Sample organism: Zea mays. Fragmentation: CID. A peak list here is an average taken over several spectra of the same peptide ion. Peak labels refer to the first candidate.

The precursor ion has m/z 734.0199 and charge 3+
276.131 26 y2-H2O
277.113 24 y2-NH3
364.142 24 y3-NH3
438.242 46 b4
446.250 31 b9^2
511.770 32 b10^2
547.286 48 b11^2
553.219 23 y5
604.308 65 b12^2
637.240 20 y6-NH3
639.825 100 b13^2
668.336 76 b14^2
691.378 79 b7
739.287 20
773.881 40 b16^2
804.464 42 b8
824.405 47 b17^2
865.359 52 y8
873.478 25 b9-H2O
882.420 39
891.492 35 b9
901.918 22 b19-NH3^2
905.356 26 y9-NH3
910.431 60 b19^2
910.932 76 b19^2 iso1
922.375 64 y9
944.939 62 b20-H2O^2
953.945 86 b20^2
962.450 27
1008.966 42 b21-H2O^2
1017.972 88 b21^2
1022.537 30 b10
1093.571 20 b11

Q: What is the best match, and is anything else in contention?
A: KHTAPGVLSMANAGPNTN(+0.98)GSQF (95%)

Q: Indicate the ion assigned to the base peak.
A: The ion b13^2 gives the peak at m/z 639.825; it corresponds to the first 13 residues (KHTAPGVLSMANA), charge 2+.

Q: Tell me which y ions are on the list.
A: y5, y8 and y9.

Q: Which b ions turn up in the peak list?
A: b4, b7, b8, b9, b10, b11, b12, b13, b14, b16, b17, b19, b20 and b21.